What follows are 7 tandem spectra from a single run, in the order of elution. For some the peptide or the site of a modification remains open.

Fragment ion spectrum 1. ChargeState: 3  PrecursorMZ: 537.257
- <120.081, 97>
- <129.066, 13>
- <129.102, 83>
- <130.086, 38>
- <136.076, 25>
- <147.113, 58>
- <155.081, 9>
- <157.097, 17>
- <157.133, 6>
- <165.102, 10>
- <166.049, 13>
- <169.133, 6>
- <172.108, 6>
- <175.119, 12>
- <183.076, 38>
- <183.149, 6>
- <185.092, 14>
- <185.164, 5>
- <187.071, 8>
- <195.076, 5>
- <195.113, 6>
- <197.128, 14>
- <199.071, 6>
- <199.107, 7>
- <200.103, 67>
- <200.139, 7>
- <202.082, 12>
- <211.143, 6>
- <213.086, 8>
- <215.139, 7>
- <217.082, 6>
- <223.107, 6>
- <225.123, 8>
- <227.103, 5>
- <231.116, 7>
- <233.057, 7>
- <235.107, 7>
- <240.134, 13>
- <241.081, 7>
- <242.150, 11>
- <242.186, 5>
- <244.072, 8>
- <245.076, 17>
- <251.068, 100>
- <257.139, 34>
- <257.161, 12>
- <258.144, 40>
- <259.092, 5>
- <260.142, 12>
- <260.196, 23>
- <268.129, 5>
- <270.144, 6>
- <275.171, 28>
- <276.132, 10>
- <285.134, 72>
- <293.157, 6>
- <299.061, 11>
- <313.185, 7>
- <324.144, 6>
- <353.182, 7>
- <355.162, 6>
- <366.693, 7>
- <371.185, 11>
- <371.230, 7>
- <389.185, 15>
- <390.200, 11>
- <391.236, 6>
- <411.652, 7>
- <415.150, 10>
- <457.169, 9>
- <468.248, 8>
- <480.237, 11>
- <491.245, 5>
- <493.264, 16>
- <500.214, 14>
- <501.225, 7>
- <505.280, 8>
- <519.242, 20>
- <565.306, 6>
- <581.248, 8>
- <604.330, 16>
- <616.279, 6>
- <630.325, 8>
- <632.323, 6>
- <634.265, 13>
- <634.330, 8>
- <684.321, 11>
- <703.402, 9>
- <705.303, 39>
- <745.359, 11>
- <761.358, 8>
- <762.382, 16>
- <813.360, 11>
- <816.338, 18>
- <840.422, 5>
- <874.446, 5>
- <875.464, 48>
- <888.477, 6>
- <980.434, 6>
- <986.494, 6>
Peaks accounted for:
147.113,y1 +K
275.171,y2 +Q
390.200,y3 +D
519.242,y4 +E
634.265,y5 +D
705.303,y6 +A
980.434,y8 +FQ
260.142,b2 +MK
630.325,b5 +E(me)VQ
129.102,y1-H2O
130.086,y1-NH3
257.161,y2-H2O
258.144,y2-NH3
501.225,y4-H2O
816.338,y7-NH3
480.237,b8-NH3^2
371.230,internal KE(me)V
120.081,Imm-F
Possible peptides:
1. MKE(me)VQFQADEDQK (confidence 40%)

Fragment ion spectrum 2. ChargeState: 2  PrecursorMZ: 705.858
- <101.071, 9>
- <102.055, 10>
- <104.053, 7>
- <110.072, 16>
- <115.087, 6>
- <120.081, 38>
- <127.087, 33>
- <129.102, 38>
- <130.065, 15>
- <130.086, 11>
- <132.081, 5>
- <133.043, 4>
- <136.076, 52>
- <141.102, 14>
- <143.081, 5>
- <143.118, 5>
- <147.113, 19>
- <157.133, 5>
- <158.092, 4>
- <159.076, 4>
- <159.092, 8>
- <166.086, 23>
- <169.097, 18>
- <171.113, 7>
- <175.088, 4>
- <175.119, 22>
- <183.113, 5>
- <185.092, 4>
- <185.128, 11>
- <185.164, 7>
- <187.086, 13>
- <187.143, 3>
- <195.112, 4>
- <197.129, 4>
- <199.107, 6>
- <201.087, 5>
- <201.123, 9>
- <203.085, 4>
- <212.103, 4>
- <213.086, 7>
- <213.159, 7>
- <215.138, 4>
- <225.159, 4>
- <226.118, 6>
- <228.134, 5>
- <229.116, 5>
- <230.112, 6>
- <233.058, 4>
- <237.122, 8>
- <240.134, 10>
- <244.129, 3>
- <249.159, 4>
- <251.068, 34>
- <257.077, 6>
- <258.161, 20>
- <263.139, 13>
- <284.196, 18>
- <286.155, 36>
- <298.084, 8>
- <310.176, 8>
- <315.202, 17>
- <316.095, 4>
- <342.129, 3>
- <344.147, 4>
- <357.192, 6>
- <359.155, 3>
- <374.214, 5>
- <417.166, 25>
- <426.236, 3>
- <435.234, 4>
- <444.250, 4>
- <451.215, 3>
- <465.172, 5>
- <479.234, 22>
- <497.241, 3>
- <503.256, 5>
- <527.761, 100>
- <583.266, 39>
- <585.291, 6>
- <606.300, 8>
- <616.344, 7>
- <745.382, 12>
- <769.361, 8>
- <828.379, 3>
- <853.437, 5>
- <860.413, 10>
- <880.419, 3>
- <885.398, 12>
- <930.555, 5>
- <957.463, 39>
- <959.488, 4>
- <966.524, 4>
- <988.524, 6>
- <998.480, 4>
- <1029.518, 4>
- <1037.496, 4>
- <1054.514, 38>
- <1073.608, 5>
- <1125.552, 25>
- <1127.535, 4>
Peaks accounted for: no assignments
Possible peptides: none found

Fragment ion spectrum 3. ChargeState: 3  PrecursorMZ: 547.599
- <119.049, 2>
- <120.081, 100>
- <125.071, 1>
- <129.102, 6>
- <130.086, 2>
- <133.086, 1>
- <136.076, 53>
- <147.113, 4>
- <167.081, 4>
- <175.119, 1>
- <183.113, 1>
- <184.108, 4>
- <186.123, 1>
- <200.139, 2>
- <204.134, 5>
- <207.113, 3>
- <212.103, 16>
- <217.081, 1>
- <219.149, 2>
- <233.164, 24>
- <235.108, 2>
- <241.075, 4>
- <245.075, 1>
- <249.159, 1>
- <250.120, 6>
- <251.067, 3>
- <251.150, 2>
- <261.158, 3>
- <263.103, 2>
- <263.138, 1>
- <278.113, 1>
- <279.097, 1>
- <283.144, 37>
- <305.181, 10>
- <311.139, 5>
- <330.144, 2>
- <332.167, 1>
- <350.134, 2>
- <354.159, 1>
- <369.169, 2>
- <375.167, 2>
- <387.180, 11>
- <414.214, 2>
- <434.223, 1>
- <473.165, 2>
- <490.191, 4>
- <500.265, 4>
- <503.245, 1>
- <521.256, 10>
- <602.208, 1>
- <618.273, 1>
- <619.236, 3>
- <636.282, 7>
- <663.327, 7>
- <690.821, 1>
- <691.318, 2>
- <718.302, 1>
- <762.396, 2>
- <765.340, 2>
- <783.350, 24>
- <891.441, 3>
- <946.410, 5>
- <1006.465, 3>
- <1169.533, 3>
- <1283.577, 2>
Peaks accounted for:
147.113,y1 +K
204.134,y2 +G
305.181,y3 +T
434.223,y4 +E
521.256,y5 +S
636.282,y6 +D
783.350,y7 +F
946.410,y8 +Y
129.102,y1-H2O
130.086,y1-NH3
186.123,y2-H2O
503.245,y5-H2O
618.273,y6-H2O
765.340,y7-H2O
207.113,internal SF-CO
217.081,internal SE
235.108,internal SF
263.103,internal FD
283.144,internal FY-CO
311.139,internal FY
350.134,internal FDS
120.081,Imm-F
136.076,Imm-Y
Possible peptides:
1. GSFPRFYFDSETGK with an M+3 precursor (confidence 90%)
Modifications: none; Elemental formula: C76H104N18O23

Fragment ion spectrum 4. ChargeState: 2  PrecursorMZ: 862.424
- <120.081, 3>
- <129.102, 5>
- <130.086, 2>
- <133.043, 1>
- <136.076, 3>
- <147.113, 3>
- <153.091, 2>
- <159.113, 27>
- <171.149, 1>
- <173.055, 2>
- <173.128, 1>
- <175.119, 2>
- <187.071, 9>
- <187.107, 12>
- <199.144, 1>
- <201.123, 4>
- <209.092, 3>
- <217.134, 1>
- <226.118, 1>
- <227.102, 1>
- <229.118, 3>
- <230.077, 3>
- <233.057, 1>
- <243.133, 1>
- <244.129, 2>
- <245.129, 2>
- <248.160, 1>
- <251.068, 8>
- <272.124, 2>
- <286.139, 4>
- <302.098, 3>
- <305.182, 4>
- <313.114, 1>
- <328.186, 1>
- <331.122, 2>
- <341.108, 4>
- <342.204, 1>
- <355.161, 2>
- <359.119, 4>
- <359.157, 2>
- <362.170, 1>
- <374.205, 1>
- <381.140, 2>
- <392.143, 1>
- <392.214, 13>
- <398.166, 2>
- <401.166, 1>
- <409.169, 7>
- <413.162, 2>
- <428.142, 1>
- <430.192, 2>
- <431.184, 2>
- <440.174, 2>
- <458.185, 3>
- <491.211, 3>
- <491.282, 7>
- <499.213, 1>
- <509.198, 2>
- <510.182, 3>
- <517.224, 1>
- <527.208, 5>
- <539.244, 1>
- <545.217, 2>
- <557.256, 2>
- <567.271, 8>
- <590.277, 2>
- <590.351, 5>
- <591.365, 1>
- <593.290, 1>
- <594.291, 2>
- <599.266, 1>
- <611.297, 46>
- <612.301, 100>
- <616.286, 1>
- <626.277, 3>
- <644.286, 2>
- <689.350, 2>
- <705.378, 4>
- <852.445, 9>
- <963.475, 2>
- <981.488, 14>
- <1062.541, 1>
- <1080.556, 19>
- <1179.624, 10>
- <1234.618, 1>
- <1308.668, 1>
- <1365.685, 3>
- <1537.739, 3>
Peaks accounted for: no assignments
Possible peptides: not identified

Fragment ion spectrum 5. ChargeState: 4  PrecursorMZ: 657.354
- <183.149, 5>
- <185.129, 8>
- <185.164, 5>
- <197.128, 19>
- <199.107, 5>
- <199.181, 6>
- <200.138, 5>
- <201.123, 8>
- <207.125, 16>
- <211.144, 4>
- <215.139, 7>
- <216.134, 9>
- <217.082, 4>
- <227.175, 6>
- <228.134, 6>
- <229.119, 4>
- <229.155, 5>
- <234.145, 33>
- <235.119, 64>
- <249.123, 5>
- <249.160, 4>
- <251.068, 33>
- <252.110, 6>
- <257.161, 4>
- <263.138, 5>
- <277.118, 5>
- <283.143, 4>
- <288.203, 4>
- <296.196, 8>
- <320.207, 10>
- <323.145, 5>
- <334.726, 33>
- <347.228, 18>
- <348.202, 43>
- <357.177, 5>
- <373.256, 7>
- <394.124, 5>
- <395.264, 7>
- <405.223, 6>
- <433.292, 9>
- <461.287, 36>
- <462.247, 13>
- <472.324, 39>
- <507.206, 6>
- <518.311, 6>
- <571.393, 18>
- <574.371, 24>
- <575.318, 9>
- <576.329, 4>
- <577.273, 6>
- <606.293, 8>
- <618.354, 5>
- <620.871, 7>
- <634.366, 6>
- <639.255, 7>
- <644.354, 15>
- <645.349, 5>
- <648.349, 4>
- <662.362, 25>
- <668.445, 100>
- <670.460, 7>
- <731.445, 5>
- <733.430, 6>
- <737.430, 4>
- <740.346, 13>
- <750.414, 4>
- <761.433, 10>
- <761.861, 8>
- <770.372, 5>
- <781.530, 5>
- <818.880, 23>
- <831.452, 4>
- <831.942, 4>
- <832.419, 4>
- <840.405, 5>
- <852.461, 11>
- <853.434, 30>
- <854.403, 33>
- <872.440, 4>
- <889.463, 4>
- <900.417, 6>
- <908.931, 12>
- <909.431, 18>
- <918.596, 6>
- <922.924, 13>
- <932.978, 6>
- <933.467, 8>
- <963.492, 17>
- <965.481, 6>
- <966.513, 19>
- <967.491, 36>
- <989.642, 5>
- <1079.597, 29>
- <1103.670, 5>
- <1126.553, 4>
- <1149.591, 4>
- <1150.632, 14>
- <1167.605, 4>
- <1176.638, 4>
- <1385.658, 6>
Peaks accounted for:
373.256,y3 +VVR
472.324,y4 +V
571.393,y5 +V
668.445,y6 +P
334.726,y6^2
781.530,y7 +I
918.596,y8 +H
1103.670,y10 +NA
620.871,y11^2 +H
750.414,y13^2 +C(cam)V
831.942,y14^2 +Y
889.463,y15^2 +D
932.978,y16^2 +S
405.223,b3 +RTF
518.311,b4 +L
662.362,b6 +GS
761.433,b7 +V
963.492,b9 +SD
1126.553,b10 +Y
1385.658,b12 +C(cam)V
761.861,b13^2 +H
818.880,b14^2 +N
854.403,b15^2 +A
922.924,b16^2 +H
257.161,y2-NH3
644.354,b6-H2O
1167.605,b21-H2O^2
634.366,a6
296.196,internal PVV
323.145,internal HNA
348.202,internal HIP
395.264,internal PVVV
Possible peptides:
1. RTFLGSVSDYC(cam)VHNAHIPVVVVR with an M+1 precursor (confidence 90%)
Modifications: carbamidomethylation on C11; Elemental formula: C117H185N35O32S; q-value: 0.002

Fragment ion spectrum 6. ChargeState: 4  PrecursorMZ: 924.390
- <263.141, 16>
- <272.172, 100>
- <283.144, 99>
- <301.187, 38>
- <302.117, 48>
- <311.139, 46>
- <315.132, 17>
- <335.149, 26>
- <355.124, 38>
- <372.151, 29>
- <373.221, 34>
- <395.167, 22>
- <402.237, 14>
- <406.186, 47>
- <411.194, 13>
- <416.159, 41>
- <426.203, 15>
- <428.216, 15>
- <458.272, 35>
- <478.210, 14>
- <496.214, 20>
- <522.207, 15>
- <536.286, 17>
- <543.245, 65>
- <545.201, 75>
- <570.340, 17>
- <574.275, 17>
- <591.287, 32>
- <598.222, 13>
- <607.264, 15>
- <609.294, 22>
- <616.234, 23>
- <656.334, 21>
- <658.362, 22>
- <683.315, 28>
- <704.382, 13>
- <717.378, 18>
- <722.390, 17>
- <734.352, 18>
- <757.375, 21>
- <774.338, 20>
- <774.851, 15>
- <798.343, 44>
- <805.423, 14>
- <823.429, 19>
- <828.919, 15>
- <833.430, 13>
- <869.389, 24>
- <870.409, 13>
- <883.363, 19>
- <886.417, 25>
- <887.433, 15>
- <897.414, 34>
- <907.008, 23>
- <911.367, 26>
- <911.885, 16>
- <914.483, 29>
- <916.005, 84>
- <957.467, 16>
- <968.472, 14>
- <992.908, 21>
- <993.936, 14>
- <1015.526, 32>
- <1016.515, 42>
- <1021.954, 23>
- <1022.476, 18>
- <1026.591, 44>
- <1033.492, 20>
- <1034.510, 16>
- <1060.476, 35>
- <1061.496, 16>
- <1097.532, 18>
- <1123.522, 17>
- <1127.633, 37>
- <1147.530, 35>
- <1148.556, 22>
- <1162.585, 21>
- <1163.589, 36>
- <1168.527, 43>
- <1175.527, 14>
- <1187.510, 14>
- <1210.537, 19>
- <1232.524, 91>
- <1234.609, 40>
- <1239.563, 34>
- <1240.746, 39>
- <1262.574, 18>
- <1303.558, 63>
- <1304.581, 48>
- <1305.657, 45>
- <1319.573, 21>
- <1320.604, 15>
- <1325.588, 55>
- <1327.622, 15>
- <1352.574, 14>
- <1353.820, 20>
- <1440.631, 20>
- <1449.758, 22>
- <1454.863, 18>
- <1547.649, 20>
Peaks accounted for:
335.149,y2 +C(cam)R
406.186,y3 +A
543.245,y4 +H
656.334,y5 +L
757.375,y6 +T
886.417,y7 +E
1033.492,y8 +F
1147.530,y9 +N
574.275,y9^2
1262.574,y10 +N(deam)
1319.573,y11 +G
1547.649,y14 +GGN
774.338,y14^2
911.367,y17^2 +GGC(cam)
992.908,y18^2 +Y
311.139,b2 +FY
993.936,b17^2
869.389,y7-NH3
283.144,a2
Possible peptides:
1. FYYDSETGKC(cam)TPFIYGGC(cam)GGNGN(deam)NFETLHAC(cam)R with an M+1 precursor (confidence 80%)
2. FYYDSETGKC(cam)TPFIYGGC(cam)GGN(deam)GNNFETLHAC(cam)R with an M+1 precursor (confidence 5%)

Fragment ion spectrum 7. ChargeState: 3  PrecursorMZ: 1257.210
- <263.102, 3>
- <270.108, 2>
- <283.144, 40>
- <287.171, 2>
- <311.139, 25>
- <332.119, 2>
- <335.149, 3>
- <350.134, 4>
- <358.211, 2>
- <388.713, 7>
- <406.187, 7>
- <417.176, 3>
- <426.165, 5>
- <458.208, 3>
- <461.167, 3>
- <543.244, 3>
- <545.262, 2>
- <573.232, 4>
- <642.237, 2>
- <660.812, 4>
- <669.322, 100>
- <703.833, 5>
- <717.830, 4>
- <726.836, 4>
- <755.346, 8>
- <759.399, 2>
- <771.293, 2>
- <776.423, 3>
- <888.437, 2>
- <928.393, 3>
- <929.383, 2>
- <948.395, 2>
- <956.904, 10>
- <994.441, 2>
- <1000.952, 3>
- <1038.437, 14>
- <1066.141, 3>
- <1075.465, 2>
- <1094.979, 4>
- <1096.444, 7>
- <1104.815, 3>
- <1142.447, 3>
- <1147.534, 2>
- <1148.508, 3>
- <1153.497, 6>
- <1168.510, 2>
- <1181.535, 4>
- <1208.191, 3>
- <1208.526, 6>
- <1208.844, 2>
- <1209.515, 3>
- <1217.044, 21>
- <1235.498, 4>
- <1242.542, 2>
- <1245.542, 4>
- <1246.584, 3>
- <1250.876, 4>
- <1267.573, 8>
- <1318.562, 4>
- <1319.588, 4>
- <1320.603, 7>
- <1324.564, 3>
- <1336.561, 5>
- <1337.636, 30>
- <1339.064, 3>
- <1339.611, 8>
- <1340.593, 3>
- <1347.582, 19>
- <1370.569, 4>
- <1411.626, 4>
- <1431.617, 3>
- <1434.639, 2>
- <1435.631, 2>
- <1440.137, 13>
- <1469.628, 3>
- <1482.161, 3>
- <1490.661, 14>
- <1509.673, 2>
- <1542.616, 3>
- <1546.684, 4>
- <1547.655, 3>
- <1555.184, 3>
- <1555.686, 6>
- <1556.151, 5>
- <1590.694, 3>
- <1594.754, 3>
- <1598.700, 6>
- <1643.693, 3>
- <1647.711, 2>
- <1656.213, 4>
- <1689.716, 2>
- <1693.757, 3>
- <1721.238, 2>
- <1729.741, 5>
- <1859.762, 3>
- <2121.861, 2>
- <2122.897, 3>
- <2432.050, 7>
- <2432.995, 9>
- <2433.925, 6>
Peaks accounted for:
335.149,y2 +C(cam)R
406.187,y3 +A
776.423,y6 +TLR
388.713,y6^2
1337.636,y11
669.322,y11^2
726.836,y12^2 +N(deam)
1509.673,y13 +G
755.346,y13^2
928.393,y16^2 +GC(cam)E
956.904,y17^2 +G
1038.437,y18^2 +Y
1094.979,y19^2 +I
1168.510,y20^2 +F
1217.044,y21^2 +P
1267.573,y22^2 +T
1347.582,y23^2 +C(cam)
1411.626,y24^2 +K
1440.137,y25^2 +G
1490.661,y26^2 +T
1555.184,y27^2 +E
1598.700,y28^2 +S
1656.213,y29^2 +D
1729.741,y30^2 +F
1153.497,y30^3
311.139,b2 +FY
458.208,b3 +F
573.232,b4 +D
1075.465,b9
1235.498,b10 +C(cam)
1336.561,b11 +T
1693.757,b14 +PFI
545.262,y4-NH3
759.399,y6-NH3
888.437,y7-NH3
1320.603,y11-NH3
660.812,y11-NH3^2
1435.631,y12-NH3
717.830,y12-H2O^2
948.395,y17-NH3^2
1208.526,y21-NH3^2
1339.064,y23-NH3^2
1431.617,y25-NH3^2
1482.161,y26-NH3^2
1647.711,y29-NH3^2
1721.238,y30-NH3^2
771.293,b6-H2O
283.144,a2
1250.876,parent-H2O^3
263.102,internal FD
287.171,internal TGK
350.134,internal FDS
358.211,internal PFI
426.165,internal YFD
1555.686,y27^2+i
Possible peptides:
1. FYFDSETGKC(cam)TPFIYGGC(cam)EGN(deam)GNNFETLRAC(cam)R with an M+1 precursor (confidence 90%)
Modifications: carbamidomethylation on C10, carbamidomethylation on C18, deamidation on N21 and carbamidomethylation on C31; Elemental formula: C163H234N44O54S3

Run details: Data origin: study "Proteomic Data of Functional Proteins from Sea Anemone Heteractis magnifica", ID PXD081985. Proteins of the sea anemone Heteractis magnifica tentacle and column were profiled by integrating transcriptome and shotgun proteomics to catalogue venom and functional protein families. This deposit holds tissue proteome runs; the tissues were compared descriptively. Experimental condition: organism: Heteractis magnifica; material: tentacle tissue. Protease used: trypsin. Measured on Q Exactive (HCD).